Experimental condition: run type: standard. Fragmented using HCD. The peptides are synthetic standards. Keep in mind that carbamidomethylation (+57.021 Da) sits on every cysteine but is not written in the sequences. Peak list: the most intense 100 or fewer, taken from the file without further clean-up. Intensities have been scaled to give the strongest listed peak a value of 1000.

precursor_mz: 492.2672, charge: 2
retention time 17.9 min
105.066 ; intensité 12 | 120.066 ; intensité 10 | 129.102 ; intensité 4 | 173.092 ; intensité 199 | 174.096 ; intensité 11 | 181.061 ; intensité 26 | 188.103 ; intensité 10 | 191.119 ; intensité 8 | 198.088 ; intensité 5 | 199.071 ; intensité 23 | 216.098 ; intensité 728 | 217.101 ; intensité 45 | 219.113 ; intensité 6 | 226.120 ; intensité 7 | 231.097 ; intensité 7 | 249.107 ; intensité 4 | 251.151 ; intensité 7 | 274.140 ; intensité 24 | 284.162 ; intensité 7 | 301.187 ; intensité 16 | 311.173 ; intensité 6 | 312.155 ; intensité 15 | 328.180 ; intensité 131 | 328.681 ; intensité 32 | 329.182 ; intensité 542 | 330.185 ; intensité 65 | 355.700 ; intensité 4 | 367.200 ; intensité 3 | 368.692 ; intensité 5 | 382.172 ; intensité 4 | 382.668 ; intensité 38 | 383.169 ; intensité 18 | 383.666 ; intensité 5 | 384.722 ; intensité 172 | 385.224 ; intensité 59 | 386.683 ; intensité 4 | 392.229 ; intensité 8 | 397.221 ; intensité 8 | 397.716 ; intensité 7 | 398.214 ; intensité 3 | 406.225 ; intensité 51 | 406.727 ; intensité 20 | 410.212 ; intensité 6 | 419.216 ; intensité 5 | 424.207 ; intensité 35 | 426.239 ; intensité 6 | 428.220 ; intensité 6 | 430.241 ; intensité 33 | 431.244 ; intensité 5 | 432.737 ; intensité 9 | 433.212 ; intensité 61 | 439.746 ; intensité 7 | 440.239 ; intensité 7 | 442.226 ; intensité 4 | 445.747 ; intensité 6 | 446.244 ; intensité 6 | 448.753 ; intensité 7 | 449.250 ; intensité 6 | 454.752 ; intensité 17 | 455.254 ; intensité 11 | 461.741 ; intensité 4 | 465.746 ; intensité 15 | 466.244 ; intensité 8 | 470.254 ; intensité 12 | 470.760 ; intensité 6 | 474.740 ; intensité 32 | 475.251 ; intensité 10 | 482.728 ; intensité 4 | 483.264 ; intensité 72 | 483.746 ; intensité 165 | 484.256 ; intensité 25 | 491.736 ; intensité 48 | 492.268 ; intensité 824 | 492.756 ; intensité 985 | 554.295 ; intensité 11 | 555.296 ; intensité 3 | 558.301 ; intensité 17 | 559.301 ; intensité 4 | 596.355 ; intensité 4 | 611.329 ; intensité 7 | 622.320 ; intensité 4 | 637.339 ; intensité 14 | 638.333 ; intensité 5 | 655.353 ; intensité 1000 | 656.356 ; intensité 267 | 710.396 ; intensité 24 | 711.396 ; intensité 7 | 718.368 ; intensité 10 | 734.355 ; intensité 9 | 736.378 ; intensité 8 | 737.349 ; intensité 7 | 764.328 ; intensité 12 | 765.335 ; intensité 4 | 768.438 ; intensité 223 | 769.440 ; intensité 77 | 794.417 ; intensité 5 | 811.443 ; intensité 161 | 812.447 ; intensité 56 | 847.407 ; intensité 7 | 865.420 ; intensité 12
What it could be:
* SQLPQRTPG (near certain)
Modifications: none | Elemental formula: C41H70N14O14 | Calculated monoisotopic mass: 982.5196 Da | Precursor mass error: +0.3 ppm | Intensity explained: 75% | Bond coverage: 8 of 8 | Measured neutral mass: 982.520 Da
Matched peaks:
173.09 y2
274.14 y3
430.24 y4
558.30 y5
655.35 y6
328.18 y6++
768.44 y7
384.72 y7++
448.75 y8++
216.10 b2
329.18 b3
426.24 b4
554.30 b5
710.40 b6
355.70 b6++
811.44 b7
406.23 b7++
454.75 b8++
637.34 y6-H2O
638.33 y6-NH3
439.75 y8-H2O++
440.24 y8-NH3++
198.09 b2-H2O
199.07 b2-NH3
311.17 b3-H2O
312.16 b3-NH3
794.42 b7-NH3
397.22 b7-H2O++
397.72 b7-NH3++
445.75 b8-H2O++
188.10 a2
301.19 a3
483.26 precursor-H2O++
492.27 precursor++
226.12 PQ internal
174.10 y2 isotope
217.10 b2 isotope
328.68 y6++ isotope
330.19 b3 isotope
385.22 y7++ isotope
398.21 b7-NH3++ isotope
406.73 b7++ isotope
431.24 y4 isotope
446.24 b8-H2O++ isotope
455.25 b8++ isotope
555.30 b5 isotope
559.30 y5 isotope
656.36 y6 isotope
711.40 b6 isotope
769.44 y7 isotope
812.45 b7 isotope